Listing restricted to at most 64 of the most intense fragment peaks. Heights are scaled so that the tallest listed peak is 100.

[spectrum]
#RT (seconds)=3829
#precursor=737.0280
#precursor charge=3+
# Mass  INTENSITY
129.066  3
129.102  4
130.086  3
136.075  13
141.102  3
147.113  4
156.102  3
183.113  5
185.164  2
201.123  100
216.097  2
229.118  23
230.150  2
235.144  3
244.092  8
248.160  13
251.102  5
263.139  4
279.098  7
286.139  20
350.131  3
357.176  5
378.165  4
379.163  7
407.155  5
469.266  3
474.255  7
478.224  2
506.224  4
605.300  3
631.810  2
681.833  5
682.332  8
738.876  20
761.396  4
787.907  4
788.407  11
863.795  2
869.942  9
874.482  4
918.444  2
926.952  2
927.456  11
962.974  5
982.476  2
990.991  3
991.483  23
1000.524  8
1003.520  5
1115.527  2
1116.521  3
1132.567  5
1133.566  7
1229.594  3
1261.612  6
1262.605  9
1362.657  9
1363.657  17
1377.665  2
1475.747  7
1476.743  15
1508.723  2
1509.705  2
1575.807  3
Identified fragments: 147.11 = y1 | 248.16 = y2 | 474.26 = y4 | 605.30 = y5 | 761.40 = y6 | 874.48 = y7 | 1003.52 = y8 | 1132.57 = y9 | 1261.61 = y10 | 1362.66 = y11 | 681.83 = y11++ | 1475.75 = y12 | 787.91 = y13++ | 926.95 = y15++ | 990.99 = y17++ | 229.12 = b2 | 286.14 = b3 | 357.18 = b4 | 129.10 = y1-H2O | 130.09 = y1-NH3 | 230.15 = y2-H2O | 918.44 = y15-NH3++ | 982.48 = y17-NH3++ | 201.12 = a2 | 129.07 = int. GA | 235.14 = int. YV-CO | 244.09 = int. GAD | 251.10 = int. DY-CO | 263.14 = int. YV | 279.10 = int. DY | 350.13 = int. ADY | 378.17 = int. DYV | 407.16 = int. GADY | 136.08 = Imm-Y | 1262.61 = y10 isotope
Interpretation: DLGADYVLTEEELRMPETK, 99%
Mods: none; Chemical formula: C95H153N23O35S; Mass error: +0.1 ppm; Bonds covered: 15 of 18; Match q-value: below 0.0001; Protein: Enoyl-[acyl-carrier-protein] reductase, mitochondrial (Mecr, Q9DCS3); Protein positions: 230-248; Protein's organism: Mus musculus; Residues the ladder does not order: D1-L2, D5-Y6, P16-E17

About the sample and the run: The study's record names Homo sapiens and Mus musculus. Sample details: strain: C57BL/6; material: cerebellum; genotype: wild type; extract: whole tissue lysate (8 M urea); method: Orbitrap Exploris 480. The sample was digested using trypsin. The experiment used HCD for fragmentation.